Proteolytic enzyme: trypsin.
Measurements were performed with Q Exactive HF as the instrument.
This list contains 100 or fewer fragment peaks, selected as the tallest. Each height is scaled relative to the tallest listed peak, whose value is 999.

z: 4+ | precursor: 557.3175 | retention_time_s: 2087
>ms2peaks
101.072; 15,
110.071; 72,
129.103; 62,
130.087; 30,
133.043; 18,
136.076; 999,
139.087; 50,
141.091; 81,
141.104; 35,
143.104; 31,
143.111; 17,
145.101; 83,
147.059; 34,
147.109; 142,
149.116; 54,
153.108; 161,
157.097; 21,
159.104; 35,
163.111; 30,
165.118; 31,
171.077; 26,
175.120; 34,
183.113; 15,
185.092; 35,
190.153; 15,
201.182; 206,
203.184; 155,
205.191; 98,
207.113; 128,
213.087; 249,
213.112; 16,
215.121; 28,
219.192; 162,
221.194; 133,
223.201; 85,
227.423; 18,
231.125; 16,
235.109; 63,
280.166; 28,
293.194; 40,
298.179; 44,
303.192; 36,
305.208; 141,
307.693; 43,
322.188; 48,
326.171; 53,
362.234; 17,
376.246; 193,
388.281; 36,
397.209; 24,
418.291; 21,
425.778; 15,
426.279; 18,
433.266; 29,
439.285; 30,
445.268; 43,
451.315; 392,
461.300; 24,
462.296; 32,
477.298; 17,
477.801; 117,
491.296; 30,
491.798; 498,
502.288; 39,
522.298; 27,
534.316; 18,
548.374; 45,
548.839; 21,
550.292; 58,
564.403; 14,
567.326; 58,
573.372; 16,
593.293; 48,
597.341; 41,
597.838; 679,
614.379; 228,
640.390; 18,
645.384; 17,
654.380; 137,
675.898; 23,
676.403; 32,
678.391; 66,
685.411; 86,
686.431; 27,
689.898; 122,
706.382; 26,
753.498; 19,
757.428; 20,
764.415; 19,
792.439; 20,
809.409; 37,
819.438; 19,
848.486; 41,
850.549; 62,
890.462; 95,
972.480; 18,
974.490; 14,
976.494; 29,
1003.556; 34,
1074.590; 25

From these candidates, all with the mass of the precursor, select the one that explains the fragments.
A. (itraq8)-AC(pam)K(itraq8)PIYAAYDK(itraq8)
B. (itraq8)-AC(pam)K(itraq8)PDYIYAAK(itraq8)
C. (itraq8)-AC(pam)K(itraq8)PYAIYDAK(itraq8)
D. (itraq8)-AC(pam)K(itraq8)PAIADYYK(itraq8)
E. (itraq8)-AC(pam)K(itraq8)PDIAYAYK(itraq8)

(itraq8)-AC(pam)K(itraq8)PDIAYAYK(itraq8), choice E. Tally of matched b and y ions: 5 for A, 5 for B, 4 for C, 6 for D and 10 for E.

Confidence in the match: 0.90
Explained peaks: 136.076 imm. Y | 597.838 b5²⁺ | 491.798 b3²⁺ | 451.315 y1 | 213.087 PD internal | 614.379 y2 | 376.246 b1 | 305.208 intact tag | 654.380 b6²⁺ | 689.898 b7²⁺ | 685.411 y3 | 550.292 b2 | 326.171 PDI internal | 307.693 y2²⁺ | 185.092 PD-CO internal | 522.298 a2 | 397.209 PDIA internal | 645.384 K(itraq8)PD internal